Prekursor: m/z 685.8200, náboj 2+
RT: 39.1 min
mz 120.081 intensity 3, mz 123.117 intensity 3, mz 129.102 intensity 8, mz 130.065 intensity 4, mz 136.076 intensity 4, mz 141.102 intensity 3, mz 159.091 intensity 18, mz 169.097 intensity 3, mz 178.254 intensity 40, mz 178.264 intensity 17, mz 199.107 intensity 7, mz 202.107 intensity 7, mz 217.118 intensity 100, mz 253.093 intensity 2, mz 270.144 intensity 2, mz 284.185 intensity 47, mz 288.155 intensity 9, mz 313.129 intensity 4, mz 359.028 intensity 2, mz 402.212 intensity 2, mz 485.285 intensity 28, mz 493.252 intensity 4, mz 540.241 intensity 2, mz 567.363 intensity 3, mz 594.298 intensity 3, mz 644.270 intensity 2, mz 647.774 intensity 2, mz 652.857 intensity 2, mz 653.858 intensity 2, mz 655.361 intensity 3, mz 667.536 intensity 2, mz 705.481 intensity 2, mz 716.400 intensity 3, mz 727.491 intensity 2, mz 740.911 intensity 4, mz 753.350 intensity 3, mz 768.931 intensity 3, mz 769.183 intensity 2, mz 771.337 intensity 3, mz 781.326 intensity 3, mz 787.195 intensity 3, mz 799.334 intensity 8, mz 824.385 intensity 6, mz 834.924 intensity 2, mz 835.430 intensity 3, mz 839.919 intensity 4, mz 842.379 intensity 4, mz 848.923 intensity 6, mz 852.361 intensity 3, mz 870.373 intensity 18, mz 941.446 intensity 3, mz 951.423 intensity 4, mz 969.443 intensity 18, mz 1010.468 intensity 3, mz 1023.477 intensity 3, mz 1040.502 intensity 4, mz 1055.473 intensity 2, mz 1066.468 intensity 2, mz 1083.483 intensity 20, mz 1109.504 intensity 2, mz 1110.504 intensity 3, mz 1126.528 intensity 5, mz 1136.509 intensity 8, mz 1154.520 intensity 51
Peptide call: GSWTETHAVNAPT
Confidence in the match: confident, 99%
Modified residues: none; Elemental formula: C59H87N17O21; Monoisotopic mass: 1369.6262 Da; Mass error: -0.6 ppm; Matched intensity: 56%; Bond coverage: 6 of 12; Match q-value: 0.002; Protein: Receptor-type tyrosine-protein phosphatase kappa (PTPRK, Q15262); Residues: 335-347; Observed mass: 1369.625 Da; Residues whose order the peaks leave open: G1-W3, T4-H7, P12-T13
Assigned peaks:
  217.118 y2
  1154.520 b11
  1083.483 b10
  159.091 immonium W
  969.443 b9
  870.373 b8
  288.155 y3
  1136.509 b11-H2O
  799.334 b7
  199.107 y2-H2O
  1126.528 a11
  842.379 a8
  951.423 b9-H2O
  313.129 b3-H2O
  1040.502 y10
  941.446 a9
  771.337 a7
  169.097 int. AP
  852.361 b8-H2O
  1023.477 y10-NH3
  141.102 int. AP-CO
  781.326 b7-H2O
  644.270 b6-H2O
  270.144 y3-H2O

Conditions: The sample derives from Homo sapiens. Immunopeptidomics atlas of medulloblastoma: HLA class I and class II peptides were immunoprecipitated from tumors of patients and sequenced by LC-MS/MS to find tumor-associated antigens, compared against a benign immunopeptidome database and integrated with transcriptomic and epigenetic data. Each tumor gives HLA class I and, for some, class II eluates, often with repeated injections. Experimental condition: material: brain tumor tissue; clinical group: medulloblastoma; extract: HLA class II immunoprecipitation (Tü39 and L243). The analysis was done without digesting the sample with a protease. These are HCD spectra acquired on Orbitrap Fusion Lumos.